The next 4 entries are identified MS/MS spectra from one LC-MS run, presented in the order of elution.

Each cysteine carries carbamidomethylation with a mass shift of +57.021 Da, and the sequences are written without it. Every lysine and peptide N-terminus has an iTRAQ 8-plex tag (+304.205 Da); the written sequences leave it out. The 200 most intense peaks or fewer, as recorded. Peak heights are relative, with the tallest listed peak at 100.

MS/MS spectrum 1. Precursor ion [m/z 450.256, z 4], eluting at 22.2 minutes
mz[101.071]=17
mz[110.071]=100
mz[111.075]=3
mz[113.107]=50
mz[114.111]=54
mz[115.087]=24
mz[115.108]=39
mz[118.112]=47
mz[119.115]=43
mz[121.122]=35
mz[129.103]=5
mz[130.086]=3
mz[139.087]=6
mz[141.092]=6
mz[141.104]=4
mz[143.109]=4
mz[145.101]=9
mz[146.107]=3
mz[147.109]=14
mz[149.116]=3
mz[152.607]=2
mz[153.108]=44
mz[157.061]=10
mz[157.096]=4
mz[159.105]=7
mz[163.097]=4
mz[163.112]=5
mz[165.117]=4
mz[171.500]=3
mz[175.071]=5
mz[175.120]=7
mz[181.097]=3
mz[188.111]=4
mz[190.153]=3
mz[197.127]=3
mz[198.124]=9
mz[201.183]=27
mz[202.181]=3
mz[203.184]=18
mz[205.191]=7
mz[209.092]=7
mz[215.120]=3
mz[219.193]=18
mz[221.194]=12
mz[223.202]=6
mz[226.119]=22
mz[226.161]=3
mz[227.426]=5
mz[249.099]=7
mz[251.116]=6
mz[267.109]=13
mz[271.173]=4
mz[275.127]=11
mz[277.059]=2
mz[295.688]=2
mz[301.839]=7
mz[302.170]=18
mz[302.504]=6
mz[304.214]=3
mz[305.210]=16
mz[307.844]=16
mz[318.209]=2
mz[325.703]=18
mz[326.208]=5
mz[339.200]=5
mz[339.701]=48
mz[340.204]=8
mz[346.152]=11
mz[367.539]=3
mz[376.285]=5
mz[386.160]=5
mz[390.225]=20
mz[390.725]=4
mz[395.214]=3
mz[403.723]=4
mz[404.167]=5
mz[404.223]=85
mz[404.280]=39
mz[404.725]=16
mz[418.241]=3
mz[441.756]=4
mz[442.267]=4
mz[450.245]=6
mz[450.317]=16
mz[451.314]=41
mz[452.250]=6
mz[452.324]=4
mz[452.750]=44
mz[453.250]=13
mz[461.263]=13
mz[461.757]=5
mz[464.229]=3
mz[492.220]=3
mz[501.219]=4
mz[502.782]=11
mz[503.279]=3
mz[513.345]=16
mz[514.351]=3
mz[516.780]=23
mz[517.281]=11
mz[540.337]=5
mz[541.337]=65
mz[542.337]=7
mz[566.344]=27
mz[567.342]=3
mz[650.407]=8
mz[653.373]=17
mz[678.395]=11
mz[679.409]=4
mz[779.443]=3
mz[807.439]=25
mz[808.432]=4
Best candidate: VHHEPQLSDK
Probability correct: 99%
Interpreted peaks: Imm-H (110.071) | b4++ (404.223) | b2 (541.337) | reporter (114.111) | reporter (113.107) | b3++ (339.701) | reporter (118.112) | b5++ (452.750) | reporter (119.115) | b1 (404.280) | reporter (115.108) | reporter (121.122) | y2 (566.344) | b4 (807.439) | b6++ (516.780) | PQ internal (226.119) | b5+++ (302.170) | Imm-Q (101.071) | y3 (653.373) | b4++ M+1 (404.725) | a2 (513.345) | whole tag (305.210) | b5++ M+1 (453.250) | HE internal (267.109) | b6++ M+1 (517.281) | HH internal (275.127) | b3 (678.395) | PQ-CO internal (198.124) | b3++ M+1 (340.204) | a3 (650.407) | b2 M+1 (542.337) | HE-H2O internal (249.099) | b5+++ M+1 (302.504) | HHE internal (404.167) | PQL internal (339.200) | a1 (376.285) | b2++ (271.173) | HHEP internal (501.219) | y2 M+1 (567.342) | Imm-H M+1 (111.075) | a4 (779.443) | HEPQ internal (492.220) | b4-H2O++ (395.214) | y1++ (226.161) | a2 M+1 (514.351)

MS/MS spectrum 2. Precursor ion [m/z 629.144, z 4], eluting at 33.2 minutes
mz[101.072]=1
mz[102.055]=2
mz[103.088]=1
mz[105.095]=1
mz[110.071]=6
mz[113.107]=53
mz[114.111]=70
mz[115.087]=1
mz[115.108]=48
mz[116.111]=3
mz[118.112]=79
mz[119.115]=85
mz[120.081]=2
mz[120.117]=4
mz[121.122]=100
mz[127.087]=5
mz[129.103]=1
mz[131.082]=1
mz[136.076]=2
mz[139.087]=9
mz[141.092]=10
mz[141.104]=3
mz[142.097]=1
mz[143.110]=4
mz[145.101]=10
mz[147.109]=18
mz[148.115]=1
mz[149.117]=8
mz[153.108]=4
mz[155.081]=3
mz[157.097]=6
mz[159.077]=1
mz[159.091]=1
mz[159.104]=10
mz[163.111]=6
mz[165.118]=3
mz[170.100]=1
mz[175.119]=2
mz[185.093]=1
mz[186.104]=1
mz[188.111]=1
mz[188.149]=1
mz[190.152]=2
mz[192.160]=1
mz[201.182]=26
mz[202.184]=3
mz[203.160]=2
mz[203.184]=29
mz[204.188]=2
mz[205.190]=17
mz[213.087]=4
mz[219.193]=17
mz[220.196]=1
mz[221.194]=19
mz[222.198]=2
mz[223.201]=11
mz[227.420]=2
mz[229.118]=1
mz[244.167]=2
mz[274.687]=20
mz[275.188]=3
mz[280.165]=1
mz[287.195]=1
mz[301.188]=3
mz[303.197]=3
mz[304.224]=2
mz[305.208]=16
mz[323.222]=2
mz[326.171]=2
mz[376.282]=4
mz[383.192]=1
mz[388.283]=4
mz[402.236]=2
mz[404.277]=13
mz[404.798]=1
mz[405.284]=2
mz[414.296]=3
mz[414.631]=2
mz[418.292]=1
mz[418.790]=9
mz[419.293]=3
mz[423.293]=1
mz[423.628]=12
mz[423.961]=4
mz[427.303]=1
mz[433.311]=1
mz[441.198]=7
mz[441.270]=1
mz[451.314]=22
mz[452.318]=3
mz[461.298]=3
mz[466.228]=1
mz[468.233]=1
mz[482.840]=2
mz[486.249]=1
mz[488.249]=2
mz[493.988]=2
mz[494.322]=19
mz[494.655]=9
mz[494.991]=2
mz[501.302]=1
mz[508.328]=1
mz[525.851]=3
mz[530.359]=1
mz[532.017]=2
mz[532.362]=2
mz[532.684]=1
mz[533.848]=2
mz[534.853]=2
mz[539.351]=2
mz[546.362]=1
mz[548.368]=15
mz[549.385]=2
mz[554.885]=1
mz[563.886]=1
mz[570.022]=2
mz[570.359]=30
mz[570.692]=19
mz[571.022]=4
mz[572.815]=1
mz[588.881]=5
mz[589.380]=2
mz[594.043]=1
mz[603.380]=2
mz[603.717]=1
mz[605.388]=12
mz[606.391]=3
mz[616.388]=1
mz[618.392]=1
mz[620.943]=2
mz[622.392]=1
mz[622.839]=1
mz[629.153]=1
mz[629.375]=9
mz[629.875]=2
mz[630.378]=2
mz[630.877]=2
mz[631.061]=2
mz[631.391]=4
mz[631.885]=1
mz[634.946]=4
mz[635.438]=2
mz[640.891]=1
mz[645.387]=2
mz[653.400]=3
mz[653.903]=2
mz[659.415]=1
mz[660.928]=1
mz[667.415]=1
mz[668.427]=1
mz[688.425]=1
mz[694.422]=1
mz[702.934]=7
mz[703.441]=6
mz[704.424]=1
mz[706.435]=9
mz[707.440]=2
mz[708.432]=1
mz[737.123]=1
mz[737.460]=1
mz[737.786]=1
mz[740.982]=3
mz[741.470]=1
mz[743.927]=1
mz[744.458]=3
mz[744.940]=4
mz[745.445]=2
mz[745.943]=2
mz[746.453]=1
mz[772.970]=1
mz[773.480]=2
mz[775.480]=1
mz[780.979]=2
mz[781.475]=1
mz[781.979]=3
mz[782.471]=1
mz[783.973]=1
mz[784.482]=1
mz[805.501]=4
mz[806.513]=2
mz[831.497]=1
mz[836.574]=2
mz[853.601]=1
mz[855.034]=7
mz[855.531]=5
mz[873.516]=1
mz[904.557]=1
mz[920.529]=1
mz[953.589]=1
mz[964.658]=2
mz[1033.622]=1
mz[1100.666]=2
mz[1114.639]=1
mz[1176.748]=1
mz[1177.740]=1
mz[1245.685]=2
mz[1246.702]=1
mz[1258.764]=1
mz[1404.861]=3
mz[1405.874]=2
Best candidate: VKKPDLDVTGPK
Probability correct: 99%
Interpreted peaks: reporter (121.122) | reporter (119.115) | reporter (118.112) | reporter (114.111) | reporter (113.107) | reporter (115.108) | b7+++ (570.359) | y1 (451.314) | y2++ (274.687) | b7+++ M+1 (570.692) | b5+++ (494.322) | whole tag (305.208) | y2 (548.368) | b1 (404.277) | b3+++ (423.628) | y3 (605.388) | b5+++ M+1 (494.655) | b2++ (418.790) | y4 (706.435) | b7++ (855.034) | b7++ M+1 (855.531) | b7+++ M+2 (571.022) | b3+++ M+1 (423.961) | reporter (120.117) | b3++ (634.946) | a1 (376.282) | y5 (805.501) | y2++ M+1 (275.188) | b5++ (740.982) | b2++ M+1 (419.293) | y1 M+1 (452.318) | reporter (116.111) | y3 M+1 (606.391) | y3++ (303.197) | b6+++ (532.017) | b1 M+1 (405.284) | y9 (1245.685) | y4 M+1 (707.440) | b5+++ M+2 (494.991) | b2 (836.574) | b8+++ (603.380) | b8++ (904.557) | y2-H2O (530.359) | y7 (1033.622) | y6 (920.529) | b11+++ (688.425) | b8+++ M+1 (603.717)

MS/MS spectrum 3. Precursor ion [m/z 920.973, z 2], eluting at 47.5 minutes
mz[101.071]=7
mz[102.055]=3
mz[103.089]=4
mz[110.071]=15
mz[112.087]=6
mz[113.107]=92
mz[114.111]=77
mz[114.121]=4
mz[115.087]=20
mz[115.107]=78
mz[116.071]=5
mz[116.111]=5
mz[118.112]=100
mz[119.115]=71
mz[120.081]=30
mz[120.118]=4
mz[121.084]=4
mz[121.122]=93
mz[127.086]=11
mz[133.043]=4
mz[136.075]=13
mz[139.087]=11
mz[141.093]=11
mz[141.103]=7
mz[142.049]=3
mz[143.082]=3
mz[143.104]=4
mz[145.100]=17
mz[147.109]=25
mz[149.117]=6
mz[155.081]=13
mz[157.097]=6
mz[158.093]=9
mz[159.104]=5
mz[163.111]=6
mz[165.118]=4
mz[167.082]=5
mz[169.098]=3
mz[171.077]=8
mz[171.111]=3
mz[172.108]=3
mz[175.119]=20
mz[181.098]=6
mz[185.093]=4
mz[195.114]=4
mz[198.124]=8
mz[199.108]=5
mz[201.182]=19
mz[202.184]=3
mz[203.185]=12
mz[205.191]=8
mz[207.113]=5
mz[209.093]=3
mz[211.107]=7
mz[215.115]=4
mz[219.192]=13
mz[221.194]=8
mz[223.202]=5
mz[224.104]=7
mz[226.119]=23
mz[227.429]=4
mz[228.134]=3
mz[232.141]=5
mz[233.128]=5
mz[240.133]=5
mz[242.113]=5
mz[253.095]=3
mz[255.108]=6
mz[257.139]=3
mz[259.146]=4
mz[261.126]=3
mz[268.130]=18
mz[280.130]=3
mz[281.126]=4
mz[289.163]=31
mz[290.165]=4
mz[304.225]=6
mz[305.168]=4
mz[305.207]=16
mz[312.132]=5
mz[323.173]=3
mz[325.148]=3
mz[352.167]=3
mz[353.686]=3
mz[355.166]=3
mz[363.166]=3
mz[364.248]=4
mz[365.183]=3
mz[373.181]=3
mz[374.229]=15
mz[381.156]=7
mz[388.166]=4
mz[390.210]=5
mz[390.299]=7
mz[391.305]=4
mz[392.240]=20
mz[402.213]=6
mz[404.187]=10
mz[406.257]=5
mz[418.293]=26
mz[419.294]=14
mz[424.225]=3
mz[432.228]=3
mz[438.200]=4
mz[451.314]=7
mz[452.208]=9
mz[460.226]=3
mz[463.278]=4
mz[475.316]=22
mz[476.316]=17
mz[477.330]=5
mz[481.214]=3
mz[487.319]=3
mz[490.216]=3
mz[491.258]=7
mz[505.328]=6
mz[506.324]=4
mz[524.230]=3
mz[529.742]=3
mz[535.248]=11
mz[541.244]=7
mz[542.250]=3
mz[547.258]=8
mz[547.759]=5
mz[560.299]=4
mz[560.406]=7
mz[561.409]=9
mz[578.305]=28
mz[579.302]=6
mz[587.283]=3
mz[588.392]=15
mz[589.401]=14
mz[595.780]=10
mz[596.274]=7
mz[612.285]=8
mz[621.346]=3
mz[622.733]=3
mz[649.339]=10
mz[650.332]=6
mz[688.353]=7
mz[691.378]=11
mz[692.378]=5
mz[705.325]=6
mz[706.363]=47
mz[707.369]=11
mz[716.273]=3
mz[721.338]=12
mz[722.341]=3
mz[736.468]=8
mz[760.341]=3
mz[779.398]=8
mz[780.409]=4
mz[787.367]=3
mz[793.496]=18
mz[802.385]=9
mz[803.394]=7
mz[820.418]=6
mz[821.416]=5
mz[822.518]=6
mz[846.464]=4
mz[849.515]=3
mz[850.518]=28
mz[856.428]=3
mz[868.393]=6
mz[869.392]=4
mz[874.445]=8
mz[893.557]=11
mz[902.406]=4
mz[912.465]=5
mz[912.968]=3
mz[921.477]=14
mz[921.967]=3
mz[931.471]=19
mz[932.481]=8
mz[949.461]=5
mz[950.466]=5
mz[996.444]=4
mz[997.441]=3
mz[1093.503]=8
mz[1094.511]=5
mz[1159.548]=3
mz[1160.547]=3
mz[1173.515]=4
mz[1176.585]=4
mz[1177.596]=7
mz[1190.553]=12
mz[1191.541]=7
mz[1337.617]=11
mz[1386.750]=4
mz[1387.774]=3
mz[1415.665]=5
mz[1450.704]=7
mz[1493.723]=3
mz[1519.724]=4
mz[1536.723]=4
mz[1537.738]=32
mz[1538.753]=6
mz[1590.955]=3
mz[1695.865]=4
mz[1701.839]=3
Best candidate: SLCNLEESITSAGR
Probability correct: 90%
Interpreted peaks: reporter (118.112) | reporter (121.122) | reporter (113.107) | reporter (115.107) | reporter (114.111) | reporter (119.115) | y1 (175.119) | y7 (691.378) | y1-NH3 (158.093) | b4 (779.398) | y5 (491.258) | Imm-R-NH3 (112.087) | y8 (820.418) | b2 (505.328) | reporter (116.111) | y4 (390.210) | y2 (232.141) | precursor-NH3++ (912.465) | y7 M+1 (692.378) | y8 M+1 (821.416) | y9 (949.461) | y9 M+1 (950.466) | a2 (477.330) | reporter (120.118) | reporter (114.121) | y11 (1176.585) | a1 (364.248) | y2-NH3 (215.115) | Imm-C(cam) (133.043) | b2-H2O (487.319) | precursor-NH3++ M+1 (912.968) | Imm-E (102.055) | y4-NH3 (373.181)

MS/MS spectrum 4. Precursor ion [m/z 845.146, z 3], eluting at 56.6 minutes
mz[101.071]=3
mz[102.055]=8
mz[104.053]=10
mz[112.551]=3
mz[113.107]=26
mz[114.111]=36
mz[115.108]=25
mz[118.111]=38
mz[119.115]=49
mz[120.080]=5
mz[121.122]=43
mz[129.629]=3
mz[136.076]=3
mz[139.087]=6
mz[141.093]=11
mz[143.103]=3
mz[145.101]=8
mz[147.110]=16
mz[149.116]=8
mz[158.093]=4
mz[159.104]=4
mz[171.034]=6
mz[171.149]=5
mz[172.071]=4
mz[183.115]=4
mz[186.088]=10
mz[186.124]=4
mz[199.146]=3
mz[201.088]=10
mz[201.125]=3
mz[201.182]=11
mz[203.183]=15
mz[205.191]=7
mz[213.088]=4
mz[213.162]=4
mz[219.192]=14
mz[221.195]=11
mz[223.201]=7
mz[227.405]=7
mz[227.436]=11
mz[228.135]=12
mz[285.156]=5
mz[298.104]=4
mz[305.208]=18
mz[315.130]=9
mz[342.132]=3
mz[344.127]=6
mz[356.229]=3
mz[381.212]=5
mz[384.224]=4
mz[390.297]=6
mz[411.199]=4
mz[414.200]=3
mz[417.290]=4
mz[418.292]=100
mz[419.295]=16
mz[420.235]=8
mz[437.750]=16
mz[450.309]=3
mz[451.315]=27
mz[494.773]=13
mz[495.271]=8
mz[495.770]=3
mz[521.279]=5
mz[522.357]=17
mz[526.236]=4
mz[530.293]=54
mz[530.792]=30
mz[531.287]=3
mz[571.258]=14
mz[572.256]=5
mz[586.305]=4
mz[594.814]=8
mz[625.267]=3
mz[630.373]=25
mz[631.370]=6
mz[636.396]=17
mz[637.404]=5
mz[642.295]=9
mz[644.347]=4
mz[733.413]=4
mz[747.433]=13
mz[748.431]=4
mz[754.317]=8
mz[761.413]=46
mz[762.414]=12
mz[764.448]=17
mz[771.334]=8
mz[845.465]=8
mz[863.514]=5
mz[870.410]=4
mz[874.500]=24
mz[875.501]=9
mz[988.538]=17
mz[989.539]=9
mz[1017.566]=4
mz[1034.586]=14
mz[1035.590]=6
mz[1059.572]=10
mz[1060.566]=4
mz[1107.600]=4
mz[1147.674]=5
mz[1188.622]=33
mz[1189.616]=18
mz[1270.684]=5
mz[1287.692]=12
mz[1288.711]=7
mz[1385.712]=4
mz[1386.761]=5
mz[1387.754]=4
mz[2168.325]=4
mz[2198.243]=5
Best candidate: LPDMLNAEVVLGNVQNAK
Probability correct: 99%
Interpreted peaks: b1 (418.292) | reporter (119.115) | b4 (761.413) | reporter (121.122) | reporter (118.111) | reporter (114.111) | b8 (1188.622) | y1 (451.315) | reporter (113.107) | reporter (115.108) | b3 (630.373) | b5 (874.500) | b8 M+1 (1189.616) | y2 (522.357) | y3 (636.396) | b6 (988.538) | y4 (764.448) | b1 M+1 (419.295) | y7 (1034.586) | y4-NH3 (747.433) | b4 M+1 (762.414) | b9 (1287.692) | LN internal (228.135) | NA internal (186.088) | Imm-M (104.053) | b7 (1059.572) | AE internal (201.088) | b5 M+1 (875.501) | b6 M+1 (989.539) | NAE internal (315.130) | Imm-E (102.055) | a1 (390.297) | PDM internal (344.127) | y7 M+1 (1035.590) | b3 M+1 (631.370) | y8 (1147.674) | b9-NH3 (1270.684) | b10 (1386.761) | LGN internal (285.156) | y3 M+1 (637.404) | y5 (863.514) | a4 (733.413) | GN internal (172.071) | y7-NH3 (1017.566) | VLGN internal (384.224) | NA-CO internal (158.093) | y4-NH3 M+1 (748.431) | b10 M+1 (1387.754) | PD internal (213.088) | NAEV internal (414.200) | Imm-Q (101.071)

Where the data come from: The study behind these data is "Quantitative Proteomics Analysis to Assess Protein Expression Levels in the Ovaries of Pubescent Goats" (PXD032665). The material is from Capra hircus. Experimental condition: strain: Anhui white goat; material: ovary; itraq mix: prepubertal and pubertal ovaries. enzyme=trypsin. Spectra from Q Exactive HF.